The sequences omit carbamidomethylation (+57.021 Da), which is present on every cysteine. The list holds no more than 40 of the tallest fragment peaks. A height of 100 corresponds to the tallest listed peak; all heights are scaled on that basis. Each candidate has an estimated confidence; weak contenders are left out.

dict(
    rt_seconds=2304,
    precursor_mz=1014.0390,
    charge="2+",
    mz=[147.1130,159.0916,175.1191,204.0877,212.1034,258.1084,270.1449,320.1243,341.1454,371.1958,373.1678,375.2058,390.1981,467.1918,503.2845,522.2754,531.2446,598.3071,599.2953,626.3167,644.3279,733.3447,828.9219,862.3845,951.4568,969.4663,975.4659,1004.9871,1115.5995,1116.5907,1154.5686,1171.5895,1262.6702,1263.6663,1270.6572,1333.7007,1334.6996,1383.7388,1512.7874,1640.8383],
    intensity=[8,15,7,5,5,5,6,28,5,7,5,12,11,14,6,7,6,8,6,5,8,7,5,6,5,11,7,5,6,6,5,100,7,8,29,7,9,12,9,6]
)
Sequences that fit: {"ISSVQEIVPVLEMANQNR": 0.90}
Elemental formula: C86H147N25O29S; Monoisotopic mass: 2026.0517 Da; Mass error: +5.8 ppm; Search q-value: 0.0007; Precursor neutral mass: 2026.063 Da
Ions assigned: {"y1": 175.12, "y6": 733.34, "y7": 862.38, "y8": 975.47, "y10": 1171.59, "y11": 1270.66, "y12": 1383.74, "y13": 1512.79, "y14": 1640.84, "b6": 644.33, "y10-NH3": 1154.57, "b3-H2O": 270.14, "b6-H2O": 626.32, "QE internal": 258.11, "QEI internal": 371.20}

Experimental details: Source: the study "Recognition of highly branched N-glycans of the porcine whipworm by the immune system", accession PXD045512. Taxon: Trichuris suis. The sample was digested using trypsin. Instrument | Q Exactive.